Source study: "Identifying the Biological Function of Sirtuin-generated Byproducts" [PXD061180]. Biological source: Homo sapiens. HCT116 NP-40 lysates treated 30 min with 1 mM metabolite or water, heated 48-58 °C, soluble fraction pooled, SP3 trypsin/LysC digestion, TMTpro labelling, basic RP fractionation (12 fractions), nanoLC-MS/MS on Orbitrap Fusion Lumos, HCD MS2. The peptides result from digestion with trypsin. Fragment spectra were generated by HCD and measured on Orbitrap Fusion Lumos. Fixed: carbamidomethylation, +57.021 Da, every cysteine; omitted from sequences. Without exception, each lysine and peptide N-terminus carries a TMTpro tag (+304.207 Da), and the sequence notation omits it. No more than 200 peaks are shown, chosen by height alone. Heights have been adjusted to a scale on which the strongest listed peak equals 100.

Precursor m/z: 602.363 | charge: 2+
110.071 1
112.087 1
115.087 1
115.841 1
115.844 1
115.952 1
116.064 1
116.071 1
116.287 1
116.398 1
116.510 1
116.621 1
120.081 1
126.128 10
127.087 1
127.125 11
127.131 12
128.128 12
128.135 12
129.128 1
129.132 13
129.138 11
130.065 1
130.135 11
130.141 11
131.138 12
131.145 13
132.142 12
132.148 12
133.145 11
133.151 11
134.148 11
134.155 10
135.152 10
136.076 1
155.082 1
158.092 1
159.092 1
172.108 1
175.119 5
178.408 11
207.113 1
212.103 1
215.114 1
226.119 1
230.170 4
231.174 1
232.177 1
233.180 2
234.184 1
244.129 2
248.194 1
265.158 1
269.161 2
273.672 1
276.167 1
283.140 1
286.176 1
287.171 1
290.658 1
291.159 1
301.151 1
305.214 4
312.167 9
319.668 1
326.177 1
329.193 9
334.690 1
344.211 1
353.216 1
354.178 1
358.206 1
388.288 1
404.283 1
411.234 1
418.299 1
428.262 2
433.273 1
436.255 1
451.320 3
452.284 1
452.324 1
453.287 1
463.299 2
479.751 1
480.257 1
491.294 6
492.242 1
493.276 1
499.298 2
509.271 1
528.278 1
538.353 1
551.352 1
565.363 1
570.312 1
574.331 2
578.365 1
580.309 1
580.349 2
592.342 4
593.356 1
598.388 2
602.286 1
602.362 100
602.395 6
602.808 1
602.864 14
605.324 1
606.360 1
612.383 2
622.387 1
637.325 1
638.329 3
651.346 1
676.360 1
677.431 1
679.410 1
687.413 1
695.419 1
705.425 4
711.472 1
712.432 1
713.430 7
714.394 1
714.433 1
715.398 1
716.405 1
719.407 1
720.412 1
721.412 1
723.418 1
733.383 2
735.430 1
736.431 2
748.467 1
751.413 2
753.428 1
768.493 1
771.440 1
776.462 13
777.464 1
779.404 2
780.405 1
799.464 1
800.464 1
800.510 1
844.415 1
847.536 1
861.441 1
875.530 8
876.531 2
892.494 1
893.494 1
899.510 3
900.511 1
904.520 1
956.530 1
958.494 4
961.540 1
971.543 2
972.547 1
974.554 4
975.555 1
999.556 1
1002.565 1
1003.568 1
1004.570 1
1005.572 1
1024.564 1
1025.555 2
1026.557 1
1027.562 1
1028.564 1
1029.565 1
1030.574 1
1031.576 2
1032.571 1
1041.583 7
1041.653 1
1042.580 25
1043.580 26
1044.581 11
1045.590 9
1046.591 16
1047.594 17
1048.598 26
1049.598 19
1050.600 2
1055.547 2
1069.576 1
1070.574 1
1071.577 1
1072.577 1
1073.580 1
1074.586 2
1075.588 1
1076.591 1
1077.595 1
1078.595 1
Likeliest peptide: WTLAVPGR
Chance of being right: 99%
Other candidates: none close
Modified residues: only the fixed ones
Chemical formula: C50[13C]7H91N13[15N]2O13
Calculated mass: 1202.7096 Da
Bond coverage: 6 of 7
Source protein: Guanine nucleotide-binding protein subunit beta-like protein 1 (GNB1L, Q9BYB4)
Taxon: Homo sapiens
Neutral mass: 1202.711 Da
Residues the ladder does not order: P6-G7
Fragment ions: parent²⁺ (602.362), parent²⁺ isotope (602.864), b_4 (776.462), reporter (131.145), reporter (129.132), reporter (128.128), reporter (132.142), reporter (131.138), reporter (128.135), reporter (132.148), reporter (127.131), reporter (133.151), reporter (127.125), reporter (129.138), reporter (130.141), reporter (130.135), reporter (134.148), reporter (133.145), reporter (126.128), reporter (135.152), reporter (134.155), y_3-NH3 (312.167), y_3 (329.193), b_5 (875.530), y_7 (713.430), b_1 (491.294), y_1 (175.119), b_3 (705.425), tag ion (305.214), b_2 (592.342), y_5 (499.298), y_6 (612.383), a_1 (463.299), y_4 (428.262), b_2-H2O (574.331), b_5 isotope (876.531), parent-H2O²⁺ (593.356), b_4 isotope (777.464), b_3-H2O (687.413), a_5 (847.536), y_1-NH3 (158.092), y_2-NH3 (215.114), int. TLA (286.176), y_4-NH3 (411.234), y_7 isotope (714.433), a_4 (748.467), imm(R-NH3) (112.087), a_3 (677.431), imm(W) (159.092), y_7-H2O (695.419), reporter (129.128)